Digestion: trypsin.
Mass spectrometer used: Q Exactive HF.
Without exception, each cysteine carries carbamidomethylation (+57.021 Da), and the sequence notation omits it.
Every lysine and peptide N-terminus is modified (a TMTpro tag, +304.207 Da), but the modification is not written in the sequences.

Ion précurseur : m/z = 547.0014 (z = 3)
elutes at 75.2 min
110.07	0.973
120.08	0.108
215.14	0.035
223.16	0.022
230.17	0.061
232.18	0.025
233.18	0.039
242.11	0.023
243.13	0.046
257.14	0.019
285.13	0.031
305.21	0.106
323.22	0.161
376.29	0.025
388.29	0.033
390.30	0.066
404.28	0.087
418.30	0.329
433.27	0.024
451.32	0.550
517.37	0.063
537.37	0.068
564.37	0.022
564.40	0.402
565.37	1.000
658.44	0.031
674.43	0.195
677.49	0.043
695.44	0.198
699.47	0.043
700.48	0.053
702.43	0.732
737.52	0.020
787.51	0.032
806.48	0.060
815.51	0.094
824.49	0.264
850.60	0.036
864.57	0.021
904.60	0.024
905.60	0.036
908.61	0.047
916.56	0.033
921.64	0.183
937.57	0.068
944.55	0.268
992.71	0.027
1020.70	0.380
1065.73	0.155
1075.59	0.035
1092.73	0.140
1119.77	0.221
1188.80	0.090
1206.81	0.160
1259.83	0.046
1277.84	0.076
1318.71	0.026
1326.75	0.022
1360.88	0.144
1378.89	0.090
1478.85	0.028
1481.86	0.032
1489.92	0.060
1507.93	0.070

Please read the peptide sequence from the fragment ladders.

At charge 3+, a precursor m/z of 547.0014 gives a neutral mass of 1637.982 Da.

The y-ion series, read from the C-terminus, with a start of 19.018 (water plus a proton):
y1 451.32: +432.30 = K(+304.21)
y2 564.40: +113.08 = L/I
y3 695.44: +131.04 = M
y4 824.49: +129.05 = E
y5 937.57: +113.08 = L/I
Step from the last y ion to MH+: 701.42 = unidentified residues

The b ions, taken from the N-terminus, build up from a proton (1.007):
b1 418.30: +417.29 = L/I with the terminal +304.21
b2 565.37: +147.07 = F
b3 702.43: +137.06 = H
b4 815.51: +113.08 = L/I
b5 944.55: +129.04 = E
b6 1075.59: +131.04 = M
From the last b ion to the whole peptide (MH+ - H2O): 545.39 = a mass that would fit K(+304.21) + L/I

For the matched peptide, IFHIEMLK, the calculated mass is 1637.982 Da. Caveat: nothing in these steps tells L from I.

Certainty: confident, 99%
Peak assignments:
- 110.07: H immonium
- 120.08: F immonium
- 215.14: IE-CO internal
- 243.13: IE internal
- 257.14: FH-CO internal
- 285.13: FH internal
- 305.21: whole tag
- 390.30: a1
- 418.30: b1
- 451.32: y1
- 537.37: a2
- 564.40: y2
- 565.37: b2
- 674.43: a3
- 695.44: y3
- 702.43: b3
- 787.51: a4
- 806.48: y4-H2O
- 815.51: b4
- 824.49: y4
- 916.56: a5
- 937.57: y5
- 944.55: b5
- 1075.59: b6